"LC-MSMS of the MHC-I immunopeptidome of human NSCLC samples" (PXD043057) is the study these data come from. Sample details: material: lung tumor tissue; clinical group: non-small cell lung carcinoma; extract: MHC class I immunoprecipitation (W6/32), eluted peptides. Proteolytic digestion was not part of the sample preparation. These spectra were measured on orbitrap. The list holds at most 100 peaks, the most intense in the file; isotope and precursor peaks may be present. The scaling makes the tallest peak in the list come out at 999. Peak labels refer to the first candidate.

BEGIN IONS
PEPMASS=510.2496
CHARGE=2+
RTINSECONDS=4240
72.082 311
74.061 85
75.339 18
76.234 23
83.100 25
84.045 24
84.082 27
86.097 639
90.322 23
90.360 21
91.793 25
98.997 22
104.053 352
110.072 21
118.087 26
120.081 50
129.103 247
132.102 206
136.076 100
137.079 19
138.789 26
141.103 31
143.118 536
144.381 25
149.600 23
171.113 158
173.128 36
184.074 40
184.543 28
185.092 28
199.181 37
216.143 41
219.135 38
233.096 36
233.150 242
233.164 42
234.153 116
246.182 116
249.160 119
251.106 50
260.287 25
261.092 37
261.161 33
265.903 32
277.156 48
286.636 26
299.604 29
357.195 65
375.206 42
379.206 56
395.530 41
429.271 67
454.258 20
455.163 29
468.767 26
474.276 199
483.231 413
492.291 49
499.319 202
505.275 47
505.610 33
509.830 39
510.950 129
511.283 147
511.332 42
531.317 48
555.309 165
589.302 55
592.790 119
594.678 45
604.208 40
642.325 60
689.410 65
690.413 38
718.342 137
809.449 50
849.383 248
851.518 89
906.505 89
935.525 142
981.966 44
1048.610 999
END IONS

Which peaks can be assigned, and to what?
72.082	immonium V
84.045	immonium E-H2O
84.082	immonium K-NH3
86.097	immonium L/I
104.053	immonium M
118.087	y1
143.118	a2
171.113	b2
246.182	y2
357.195	PMK internal
474.276	y4
589.302	y5
718.342	y6
849.383	y7

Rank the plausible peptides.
{"GLMEDPMKV": "very high"}

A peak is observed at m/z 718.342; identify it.
You are looking at y6 at m/z 718.342, which corresponds to the last 6 residues (EDPMKV), charge 1+.

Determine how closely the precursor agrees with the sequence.
The computed m/z is 510.2486; the error is therefore +1.9 ppm.

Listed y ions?
y1, y2, y4, y5, y6 and y7.